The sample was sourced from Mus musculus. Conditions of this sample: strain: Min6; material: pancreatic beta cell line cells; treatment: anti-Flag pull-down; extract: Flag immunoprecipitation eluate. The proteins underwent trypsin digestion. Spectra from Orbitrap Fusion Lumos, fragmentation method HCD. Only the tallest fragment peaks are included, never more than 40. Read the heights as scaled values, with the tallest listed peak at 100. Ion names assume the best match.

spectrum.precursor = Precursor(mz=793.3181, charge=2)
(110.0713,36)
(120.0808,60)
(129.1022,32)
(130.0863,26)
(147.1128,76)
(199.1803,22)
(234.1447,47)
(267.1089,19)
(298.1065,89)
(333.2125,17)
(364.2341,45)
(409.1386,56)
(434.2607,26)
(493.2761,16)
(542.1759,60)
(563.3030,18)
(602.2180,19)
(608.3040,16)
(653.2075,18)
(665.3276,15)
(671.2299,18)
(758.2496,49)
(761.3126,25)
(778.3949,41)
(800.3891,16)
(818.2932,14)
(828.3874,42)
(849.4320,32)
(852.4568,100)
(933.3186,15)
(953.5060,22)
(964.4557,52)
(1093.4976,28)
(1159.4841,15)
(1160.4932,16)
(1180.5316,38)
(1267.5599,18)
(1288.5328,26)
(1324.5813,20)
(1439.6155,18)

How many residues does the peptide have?
13 amino acid residues.

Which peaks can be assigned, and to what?
y1	147.1128
y2	298.1065
y4	542.1759
y6	758.2496
b3	364.2341
b4	493.2761
b5	608.3040
b6	665.3276
b7	828.3874
b10	1159.4841
b11	1288.5328
y1-H2O	129.1022
y1-NH3	130.0863
y3-H2O	409.1386
y5-H2O	653.2075
a2	199.1803
a7	800.3891
int. HE	267.1089
imm(H)	110.0713
b10 iso1	1160.4932

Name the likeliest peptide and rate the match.
IIHEDGYSEDEC(triox)K
Certainty: highly likely, 90%